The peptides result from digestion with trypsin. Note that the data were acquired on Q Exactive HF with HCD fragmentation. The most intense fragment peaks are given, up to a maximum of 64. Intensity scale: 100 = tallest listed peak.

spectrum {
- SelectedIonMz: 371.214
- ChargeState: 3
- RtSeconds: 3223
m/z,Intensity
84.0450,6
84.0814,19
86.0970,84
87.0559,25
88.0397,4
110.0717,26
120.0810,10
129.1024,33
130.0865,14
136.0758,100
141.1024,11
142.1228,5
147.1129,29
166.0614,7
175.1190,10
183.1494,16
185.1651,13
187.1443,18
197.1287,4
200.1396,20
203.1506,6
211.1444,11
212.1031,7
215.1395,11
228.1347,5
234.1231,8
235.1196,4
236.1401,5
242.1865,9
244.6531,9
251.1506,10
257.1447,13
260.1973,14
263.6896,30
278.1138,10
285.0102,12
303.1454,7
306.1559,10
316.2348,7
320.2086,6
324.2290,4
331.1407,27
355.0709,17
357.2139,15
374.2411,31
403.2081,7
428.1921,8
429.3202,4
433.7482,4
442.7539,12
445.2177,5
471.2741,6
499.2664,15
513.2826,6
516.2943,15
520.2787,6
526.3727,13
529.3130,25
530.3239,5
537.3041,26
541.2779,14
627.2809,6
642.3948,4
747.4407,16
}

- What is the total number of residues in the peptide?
  It has 9 residues.

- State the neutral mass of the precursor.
  Take the m/z, subtract 1.00728, multiply what remains by 3, and you get 1110.620 Da.

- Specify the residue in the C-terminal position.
  Lysine (K)

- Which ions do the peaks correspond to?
  147.1129 [y1], 260.1973 [y2], 374.2411 [y3], 537.3041 [y4], 747.4407 [y6], 442.7539 [y7++], 228.1347 [b2], 129.1024 [y1-H2O], 130.0865 [y1-NH3], 242.1865 [y2-H2O], 357.2139 [y3-NH3], 520.2787 [y4-NH3], 445.2177 [b4-NH3], 87.0559 [a1], 200.1396 [a2], 183.1494 [internal PI-CO], 211.1444 [internal PI], 235.1196 [internal HP], 251.1506 [internal IH], 278.1138 [internal YN], 84.0814 [K-NH3 immonium], 86.0970 [L/I immonium], 110.0717 [H immonium], 136.0758 [Y immonium]

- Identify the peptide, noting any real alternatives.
  NIHPIYNIK
P(correct): 0.99

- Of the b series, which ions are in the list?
  b2.